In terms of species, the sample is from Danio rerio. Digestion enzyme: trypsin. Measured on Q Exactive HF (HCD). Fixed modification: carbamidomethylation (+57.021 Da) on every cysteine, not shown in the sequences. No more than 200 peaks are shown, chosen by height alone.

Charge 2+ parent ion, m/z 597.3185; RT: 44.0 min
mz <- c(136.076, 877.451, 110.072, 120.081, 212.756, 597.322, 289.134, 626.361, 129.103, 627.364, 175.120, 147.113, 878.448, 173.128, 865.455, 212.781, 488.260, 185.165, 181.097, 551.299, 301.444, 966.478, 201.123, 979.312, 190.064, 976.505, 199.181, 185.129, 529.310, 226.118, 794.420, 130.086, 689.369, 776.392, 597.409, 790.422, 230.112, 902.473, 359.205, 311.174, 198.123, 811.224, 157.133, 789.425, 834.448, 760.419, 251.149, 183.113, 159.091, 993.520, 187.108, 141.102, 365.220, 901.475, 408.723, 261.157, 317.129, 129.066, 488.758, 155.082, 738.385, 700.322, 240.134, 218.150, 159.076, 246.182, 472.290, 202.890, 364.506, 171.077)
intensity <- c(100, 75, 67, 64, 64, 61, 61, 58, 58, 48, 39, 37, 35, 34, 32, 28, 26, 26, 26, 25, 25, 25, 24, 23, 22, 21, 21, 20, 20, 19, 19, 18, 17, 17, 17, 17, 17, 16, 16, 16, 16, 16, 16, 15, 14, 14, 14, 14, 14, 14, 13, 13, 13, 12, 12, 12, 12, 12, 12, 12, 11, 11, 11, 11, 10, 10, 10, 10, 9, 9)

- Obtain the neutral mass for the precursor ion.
  It is 1192.622 Da, since (m/z − 1.00728) × 2 gives that value.

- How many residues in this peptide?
  The peptide has 11 residues.

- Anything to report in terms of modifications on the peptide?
  Modifications to report: none.

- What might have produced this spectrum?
  #1 VTQASGVWFAK (confidence 99%)

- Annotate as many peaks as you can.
  120.081 F immonium
597.322 precursor^2+
129.103 y1-H2O
147.113 y1
173.128 a2
865.455 y8
488.260 y9-H2O^2+
551.299 y4
201.123 b2
976.505 b9
794.420 y7
130.086 y1-NH3
311.174 b3-H2O
183.113 b2-H2O
159.091 W immonium
993.520 y9
365.220 y3
488.758 y9-H2O^2+ 13C
218.150 y2

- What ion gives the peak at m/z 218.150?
  m/z 218.150 corresponds to y2, i.e. the last 2 residues (AK), charge 1+.

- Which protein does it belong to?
  Carboxypeptidase A1 (cpa5, Q6PHV5), residues 184 to 194.

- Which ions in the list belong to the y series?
  y1, y2, y3, y4, y7, y8 and y9.